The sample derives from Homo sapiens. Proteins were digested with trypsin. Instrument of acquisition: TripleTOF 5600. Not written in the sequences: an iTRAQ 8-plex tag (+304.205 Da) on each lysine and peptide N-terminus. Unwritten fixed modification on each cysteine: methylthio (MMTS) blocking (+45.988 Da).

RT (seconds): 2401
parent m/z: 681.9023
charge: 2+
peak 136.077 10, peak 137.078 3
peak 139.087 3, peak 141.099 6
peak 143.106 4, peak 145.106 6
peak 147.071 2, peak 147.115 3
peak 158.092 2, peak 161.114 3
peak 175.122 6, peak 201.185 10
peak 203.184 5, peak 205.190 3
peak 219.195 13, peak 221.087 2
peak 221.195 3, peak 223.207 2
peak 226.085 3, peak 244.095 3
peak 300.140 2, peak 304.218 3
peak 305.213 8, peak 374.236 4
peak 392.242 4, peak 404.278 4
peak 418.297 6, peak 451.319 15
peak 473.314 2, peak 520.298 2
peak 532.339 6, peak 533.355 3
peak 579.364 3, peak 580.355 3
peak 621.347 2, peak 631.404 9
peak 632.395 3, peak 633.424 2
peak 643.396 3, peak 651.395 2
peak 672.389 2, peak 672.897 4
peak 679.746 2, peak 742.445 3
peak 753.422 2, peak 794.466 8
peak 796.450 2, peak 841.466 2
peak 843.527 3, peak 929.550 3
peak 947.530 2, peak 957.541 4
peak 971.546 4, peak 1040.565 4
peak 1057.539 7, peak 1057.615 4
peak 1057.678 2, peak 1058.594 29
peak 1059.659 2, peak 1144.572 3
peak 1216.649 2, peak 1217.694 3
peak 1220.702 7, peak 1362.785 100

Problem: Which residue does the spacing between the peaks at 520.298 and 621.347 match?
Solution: Spacing 101.049 -> threonine (T), residue mass 101.048.

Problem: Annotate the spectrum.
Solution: y1 at 175.122 | y5 at 643.396 | y6 at 742.445 | y8 at 971.546 | b1 at 392.242 | b2 at 520.298 | b3 at 621.347 | b6 at 947.530 | y1-NH3 at 158.092 | b6-H2O at 929.550 | b7-H2O at 1057.615 | b7-NH3 at 1058.594 | p-H2O^2+ at 672.897 | p at 1362.785 | tag ion at 305.213

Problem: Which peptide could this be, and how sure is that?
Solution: {"SQTVLNQLR": "99%"}

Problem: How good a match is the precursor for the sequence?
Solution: Calc. m/z 681.9040, error -2.4 ppm.

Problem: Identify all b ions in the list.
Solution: b1, b2, b3 and b6.

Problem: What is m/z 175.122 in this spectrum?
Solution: m/z 175.122 corresponds to y1, i.e. the last residue (R), charge 1+.